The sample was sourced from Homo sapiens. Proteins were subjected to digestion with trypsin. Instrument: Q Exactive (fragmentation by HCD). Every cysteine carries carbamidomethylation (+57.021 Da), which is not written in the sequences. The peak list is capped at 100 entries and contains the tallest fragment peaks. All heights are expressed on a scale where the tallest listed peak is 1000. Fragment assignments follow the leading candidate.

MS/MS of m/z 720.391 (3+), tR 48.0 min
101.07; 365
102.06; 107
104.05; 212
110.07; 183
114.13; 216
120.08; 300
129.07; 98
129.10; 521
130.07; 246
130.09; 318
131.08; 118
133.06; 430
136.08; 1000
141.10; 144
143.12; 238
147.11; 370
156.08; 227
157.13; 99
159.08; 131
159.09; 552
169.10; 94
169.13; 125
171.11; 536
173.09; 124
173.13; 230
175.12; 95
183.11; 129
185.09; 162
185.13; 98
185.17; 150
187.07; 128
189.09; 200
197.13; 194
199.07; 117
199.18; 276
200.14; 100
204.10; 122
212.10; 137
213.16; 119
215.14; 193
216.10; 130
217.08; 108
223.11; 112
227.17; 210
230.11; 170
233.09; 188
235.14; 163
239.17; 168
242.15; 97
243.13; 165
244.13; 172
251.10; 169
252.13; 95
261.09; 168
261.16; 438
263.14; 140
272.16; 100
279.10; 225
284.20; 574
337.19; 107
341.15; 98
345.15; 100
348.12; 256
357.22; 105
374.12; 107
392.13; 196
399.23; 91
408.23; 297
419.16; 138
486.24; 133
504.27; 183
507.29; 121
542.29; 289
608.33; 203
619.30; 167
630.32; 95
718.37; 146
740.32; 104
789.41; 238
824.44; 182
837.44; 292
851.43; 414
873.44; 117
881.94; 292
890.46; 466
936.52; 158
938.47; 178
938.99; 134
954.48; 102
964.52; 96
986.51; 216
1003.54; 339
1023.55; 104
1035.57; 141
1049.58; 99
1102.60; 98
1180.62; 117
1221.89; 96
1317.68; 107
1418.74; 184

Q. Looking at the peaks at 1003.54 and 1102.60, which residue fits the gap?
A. The difference is 99.06, which corresponds to valine (V), residue mass 99.07.

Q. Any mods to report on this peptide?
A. No, none.

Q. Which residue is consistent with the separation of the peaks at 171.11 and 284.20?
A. The two peaks differ by 113.09; this matches leucine or isoleucine (L/I), residue mass 113.08.

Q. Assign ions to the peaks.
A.
- 101.07: imm(Q)
- 129.10: y1-H2O
- 130.09: y1-NH3
- 131.08: y2²⁺
- 143.12: a2
- 147.11: y1
- 171.11: b2
- 244.13: y2-NH3
- 261.16: y2
- 272.16: int(TAV)
- 284.20: b3
- 504.27: y4
- 619.30: y5
- 718.37: y6
- 789.41: y7
- 824.44: y15²⁺
- 873.44: y8-NH3
- 881.94: y16²⁺
- 890.46: y8
- 938.47: y17²⁺
- 986.51: y9-NH3
- 1003.54: y9
- 1023.55: y19²⁺
- 1102.60: y10
- 1418.74: y13

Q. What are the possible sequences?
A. LGLLDTQTSQVLTAVDKDNK 0.99

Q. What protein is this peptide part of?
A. Epiplakin (EPPK1, P58107), residues 1382 to 1401.